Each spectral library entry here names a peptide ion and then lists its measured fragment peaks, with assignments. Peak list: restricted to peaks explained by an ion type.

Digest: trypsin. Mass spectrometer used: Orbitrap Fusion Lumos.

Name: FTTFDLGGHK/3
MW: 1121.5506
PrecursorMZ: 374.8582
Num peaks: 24
110.071 220 immonium H
120.081 999 immonium F
129.102 172 y1-H2O
130.086 179 y1-NH3
147.113 138 y1
175.107 43 int. TT-CO
185.092 39 int. TT-H2O
195.088 32 int. GH
203.102 38 int. TT
221.129 263 a2
231.113 62 b2-H2O
249.124 67 b2
252.110 74 int. GGH
263.103 38 int. FD
266.162 57 y2-H2O
284.173 69 y2
332.161 51 b3-H2O
341.194 32 y3
364.152 33 int. TFD
380.205 33 y4-H2O
398.216 161 y4
511.300 99 y5
626.328 124 y6
773.397 77 y7
Match confidence: very high, 99%